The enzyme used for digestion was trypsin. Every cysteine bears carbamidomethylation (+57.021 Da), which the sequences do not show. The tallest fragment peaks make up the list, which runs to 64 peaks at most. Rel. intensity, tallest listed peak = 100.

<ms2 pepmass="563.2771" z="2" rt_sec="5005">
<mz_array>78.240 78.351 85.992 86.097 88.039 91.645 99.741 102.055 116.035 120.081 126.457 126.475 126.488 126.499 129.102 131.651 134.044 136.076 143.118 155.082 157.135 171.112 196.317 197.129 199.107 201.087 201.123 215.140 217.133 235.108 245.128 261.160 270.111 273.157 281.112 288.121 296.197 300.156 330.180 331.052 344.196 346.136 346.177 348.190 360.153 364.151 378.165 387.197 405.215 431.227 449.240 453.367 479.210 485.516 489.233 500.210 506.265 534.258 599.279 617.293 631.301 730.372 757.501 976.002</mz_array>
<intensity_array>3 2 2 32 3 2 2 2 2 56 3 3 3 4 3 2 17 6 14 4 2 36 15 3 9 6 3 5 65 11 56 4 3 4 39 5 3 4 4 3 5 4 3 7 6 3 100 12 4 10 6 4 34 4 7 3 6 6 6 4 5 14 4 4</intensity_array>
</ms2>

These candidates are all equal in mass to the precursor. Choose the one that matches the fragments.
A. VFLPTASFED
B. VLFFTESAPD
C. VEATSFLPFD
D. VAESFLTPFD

Select D (VAESFLTPFD). Matched fragment ions of the b and y series: 1 for A, 1 for B, 4 for C and 7 for D.

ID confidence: 0.99
Peak assignments: y3 = 378.165 | int. PF-CO = 217.133 | int. PF = 245.128 | imm. F = 120.081 | y2 = 281.112 | b2 = 171.112 | y4 = 479.210 | imm. L/I = 86.097 | y1 = 134.044 | b7-H2O = 730.372 | a2 = 143.118 | int. SF = 235.108 | int. TP = 199.107 | int. SFL = 348.190 | b5 = 534.258 | int. SFLT = 449.240 | int. AE = 201.087 | y3-H2O = 360.153 | int. LT = 215.140 | int. AES = 288.121 | int. ESF-H2O = 346.136 | b3 = 300.156 | int. SFL-H2O = 330.180 | int. FL = 261.160 | int. TPF = 346.177 | int. ESF = 364.151 | imm. D = 88.039 | int. LT-H2O = 197.129 | imm. E = 102.055 | y1-H2O = 116.035